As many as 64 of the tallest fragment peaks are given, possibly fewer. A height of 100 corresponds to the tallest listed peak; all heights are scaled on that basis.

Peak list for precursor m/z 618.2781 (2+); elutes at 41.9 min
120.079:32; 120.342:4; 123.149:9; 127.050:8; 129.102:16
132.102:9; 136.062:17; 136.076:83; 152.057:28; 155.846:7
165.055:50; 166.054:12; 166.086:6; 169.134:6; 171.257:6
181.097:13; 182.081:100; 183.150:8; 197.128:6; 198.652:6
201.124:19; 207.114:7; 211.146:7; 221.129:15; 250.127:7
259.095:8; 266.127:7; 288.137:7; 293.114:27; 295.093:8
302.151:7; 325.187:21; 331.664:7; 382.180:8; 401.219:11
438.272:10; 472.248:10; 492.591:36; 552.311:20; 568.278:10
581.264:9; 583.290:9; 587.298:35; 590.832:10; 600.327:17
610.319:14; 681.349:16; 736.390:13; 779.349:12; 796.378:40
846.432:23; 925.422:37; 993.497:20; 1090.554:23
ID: LPVQNEDEEY 0.99
Modified residues: none
Matched intensity: 40%
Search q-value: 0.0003
Source protein: Centrosomal protein of 152 kDa (CEP152, O94986)
Protein positions: 10-19
Organism: Homo sapiens
Observed mass: 1234.542 Da
Order not shown by the fragments: L1-P2, V3-Q4
Matched peaks:
120.079:32 "n/a"; 120.342:4 "n/a"; 123.149:9 "n/a"; 127.050:8 "n/a"; 129.102:16 "n/a"
132.102:9 "n/a"; 136.062:17 "n/a"; 136.076:83 "immonium Y"; 152.057:28 "n/a"; 155.846:7 "n/a"
165.055:50 "n/a"; 166.054:12 "n/a"; 166.086:6 "n/a"; 169.134:6 "n/a"; 171.257:6 "n/a"
181.097:13 "n/a"; 182.081:100 "y(1)"; 183.150:8 "a(2)"; 197.128:6 "n/a"; 198.652:6 "n/a"
201.124:19 "n/a"; 207.114:7 "n/a"; 211.146:7 "b(2)"; 221.129:15 "n/a"; 250.127:7 "n/a"
259.095:8 "n/a"; 266.127:7 "n/a"; 288.137:7 "n/a"; 293.114:27 "y(2)-18"; 295.093:8 "n/a"
302.151:7 "n/a"; 325.187:21 "internal-PVQ"; 331.664:7 "n/a"; 382.180:8 "n/a"; 401.219:11 "n/a"
438.272:10 "b(4)"; 472.248:10 "n/a"; 492.591:36 "n/a"; 552.311:20 "b(5)"; 568.278:10 "n/a"
581.264:9 "n/a"; 583.290:9 "n/a"; 587.298:35 "n/a"; 590.832:10 "n/a"; 600.327:17 "n/a"
610.319:14 "n/a"; 681.349:16 "b(6)"; 736.390:13 "n/a"; 779.349:12 "b(7)-17"; 796.378:40 "b(7)"
846.432:23 "n/a"; 925.422:37 "b(8)"; 993.497:20 "n/a"; 1090.554:23 "n/a"

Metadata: The sample was obtained from Homo sapiens. Sample details: strain: C1R.B*35:01; material: B-lymphoblastoid cells; genotype: transfected with HLA-B*35:01; treatment: uninfected; extract: HLA class I peptides immunopurified with W6/32 antibody; fraction: pool 1. Peptides analyzed as is, no protease digest. Acquisition was done on Q Exactive.